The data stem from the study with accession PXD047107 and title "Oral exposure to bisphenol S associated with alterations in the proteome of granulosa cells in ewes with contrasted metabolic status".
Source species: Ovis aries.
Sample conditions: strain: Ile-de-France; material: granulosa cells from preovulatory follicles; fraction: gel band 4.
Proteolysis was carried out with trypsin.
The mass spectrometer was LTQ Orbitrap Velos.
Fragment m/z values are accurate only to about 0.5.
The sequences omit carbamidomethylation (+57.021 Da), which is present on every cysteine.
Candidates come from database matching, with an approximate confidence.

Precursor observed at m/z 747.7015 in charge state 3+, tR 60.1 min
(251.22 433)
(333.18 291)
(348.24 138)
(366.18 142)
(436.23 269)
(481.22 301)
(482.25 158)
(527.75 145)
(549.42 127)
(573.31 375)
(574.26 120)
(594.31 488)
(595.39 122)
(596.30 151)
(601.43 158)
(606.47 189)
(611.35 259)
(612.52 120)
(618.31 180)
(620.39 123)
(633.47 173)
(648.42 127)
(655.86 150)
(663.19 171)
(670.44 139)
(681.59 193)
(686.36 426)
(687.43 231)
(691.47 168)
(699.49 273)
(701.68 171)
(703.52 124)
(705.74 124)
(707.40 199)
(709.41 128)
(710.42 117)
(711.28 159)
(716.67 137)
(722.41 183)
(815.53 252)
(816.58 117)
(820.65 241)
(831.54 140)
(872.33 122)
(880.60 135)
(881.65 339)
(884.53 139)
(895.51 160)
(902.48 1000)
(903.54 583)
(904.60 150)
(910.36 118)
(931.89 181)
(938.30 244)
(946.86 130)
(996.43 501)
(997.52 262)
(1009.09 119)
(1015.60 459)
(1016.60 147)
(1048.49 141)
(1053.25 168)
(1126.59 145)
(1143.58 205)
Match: not identified